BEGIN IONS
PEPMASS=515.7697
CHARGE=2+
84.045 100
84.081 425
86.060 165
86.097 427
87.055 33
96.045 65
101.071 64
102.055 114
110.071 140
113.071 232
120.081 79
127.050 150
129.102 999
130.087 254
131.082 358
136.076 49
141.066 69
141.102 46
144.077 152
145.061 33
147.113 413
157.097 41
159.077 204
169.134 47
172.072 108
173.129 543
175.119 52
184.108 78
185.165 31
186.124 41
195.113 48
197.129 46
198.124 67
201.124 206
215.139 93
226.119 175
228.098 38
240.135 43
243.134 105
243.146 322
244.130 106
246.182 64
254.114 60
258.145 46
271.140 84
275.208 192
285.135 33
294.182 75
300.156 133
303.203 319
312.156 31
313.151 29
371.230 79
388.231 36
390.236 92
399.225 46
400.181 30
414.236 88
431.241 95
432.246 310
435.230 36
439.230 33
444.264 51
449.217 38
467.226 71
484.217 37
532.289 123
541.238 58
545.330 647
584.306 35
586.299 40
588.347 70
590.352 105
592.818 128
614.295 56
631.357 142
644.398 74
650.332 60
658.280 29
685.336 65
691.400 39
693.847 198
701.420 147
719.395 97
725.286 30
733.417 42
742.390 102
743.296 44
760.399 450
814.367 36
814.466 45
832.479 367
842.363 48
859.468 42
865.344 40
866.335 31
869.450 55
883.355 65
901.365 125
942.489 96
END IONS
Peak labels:
84.045: imm(E-H2O)
84.081: imm(K-NH3)
86.097: imm(L/I)
102.055: imm(E)
129.102: y1-H2O
130.087: y1-NH3
147.113: y1
300.156: b2
414.236: y4-H2O
432.246: y4
545.330: y5
Putative peptide: [+42.0106]-KEAN[+0.9840]IN[+0.9840]GLK (confidence 0.75); or [+42.0106]-KEANIN[+0.9840]GLK picked at isotope +1 (confidence 0.10)
Deamidation and a 13C precursor both add about 1 Da.
Neutral mass: 1029.525 Da

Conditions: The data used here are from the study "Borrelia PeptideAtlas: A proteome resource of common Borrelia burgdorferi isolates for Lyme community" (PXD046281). Organism of origin: Borreliella burgdorferi. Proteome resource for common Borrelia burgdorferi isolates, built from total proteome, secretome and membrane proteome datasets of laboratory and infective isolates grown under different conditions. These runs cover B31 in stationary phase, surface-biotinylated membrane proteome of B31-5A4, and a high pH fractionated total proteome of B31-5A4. Sample conditions: run type: fraction series; strain: B31-5A4; extract: total proteome, high pH reversed-phase fractionation; fraction: fraction 11.